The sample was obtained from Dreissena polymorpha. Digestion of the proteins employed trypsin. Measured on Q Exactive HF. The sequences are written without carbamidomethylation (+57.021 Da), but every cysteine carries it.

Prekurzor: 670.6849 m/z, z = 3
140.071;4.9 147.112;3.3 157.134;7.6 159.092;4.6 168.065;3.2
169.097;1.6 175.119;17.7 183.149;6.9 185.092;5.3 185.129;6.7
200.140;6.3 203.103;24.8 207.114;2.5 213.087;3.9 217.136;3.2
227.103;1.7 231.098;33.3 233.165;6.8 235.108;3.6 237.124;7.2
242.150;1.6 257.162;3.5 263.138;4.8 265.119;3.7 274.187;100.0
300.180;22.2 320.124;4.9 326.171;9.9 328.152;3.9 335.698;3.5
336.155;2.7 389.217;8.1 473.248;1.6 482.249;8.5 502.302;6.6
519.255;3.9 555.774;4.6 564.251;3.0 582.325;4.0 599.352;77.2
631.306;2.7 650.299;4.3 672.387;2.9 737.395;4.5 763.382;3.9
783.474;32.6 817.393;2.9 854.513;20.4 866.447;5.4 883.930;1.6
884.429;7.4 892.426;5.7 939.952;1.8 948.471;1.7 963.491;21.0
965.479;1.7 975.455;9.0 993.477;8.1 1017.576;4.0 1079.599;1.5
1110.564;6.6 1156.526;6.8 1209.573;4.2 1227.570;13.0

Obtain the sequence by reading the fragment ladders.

Precursor (3+) at m/z 670.6849: neutral mass 2009.033 Da.

With water plus a proton (19.018) as the starting point, the y ladder from the C-terminus reads:
y1 175.119: +156.101 = R
y2 274.187: +99.068 = V
y3 389.217: +115.030 = D
y4 502.302: +113.085 = L/I
y5 599.352: +97.050 = P
y7 783.474: +184.122 = possibly A + L/I (order not shown)
y8 854.513: +71.039 = A
y9 1017.576: +163.063 = Y
Remainder from the last y ion to MH+: 992.46 = unidentified residues

b ladder, read from the N-terminal end, beginning with a proton (1.007):
b2 200.140: +199.133 = possibly A + K (order not shown)
b(n) 519.255: +319.115 = unidentified residues
b(n) 650.299: +131.044 = M
b(n) 763.382: +113.083 = L/I
b(n) 892.426: +129.044 = E
b(n) 993.477: +101.051 = T
b(n) 1156.526: +163.049 = Y
b(n) 1227.570: +71.044 = A

These steps get as far as (199.133 Da)(319.115 Da)MLETYA(184.122 Da)PLDVR, leaving the gaps open. Mass does not tell L from I, so L stands for either.

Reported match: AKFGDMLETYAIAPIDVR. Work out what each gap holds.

The gap of 199.133 is AK, calculated 199.132.
The gap of 319.115 is FGD, calculated 319.117.
The gap of 184.122 is IA, calculated 184.121.
Peptide mass: 2009.029 Da (calculated).

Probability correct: 0.99
Labelled peaks: {"y2": 274.187, "y5": 599.352, "ET internal": 231.098, "y7": 783.474, "ET-CO internal": 203.103, "y5++": 300.180, "y8": 854.513, "y1": 175.119, "b11": 1227.570, "PID internal": 326.171, "b9-H2O": 975.455, "y3": 389.217, "b9": 993.477, "AI-CO internal": 157.134, "TY-CO internal": 237.124, "b10": 1156.526, "AI internal": 185.129, "y4": 502.302, "b2": 200.140, "b8": 892.426, "FGD internal": 320.124, "y13-H2O++": 737.395, "b6": 650.299, "b11-H2O": 1209.573, "y5-NH3": 582.325, "y9": 1017.576, "b7": 763.382, "ET-H2O internal": 213.087, "b5": 519.255, "TY internal": 265.119, "YA internal": 235.108, "y6++": 335.698, "y2-NH3": 257.162, "TYA internal": 336.155, "YA-CO internal": 207.114, "a9": 965.479, "AP internal": 169.097}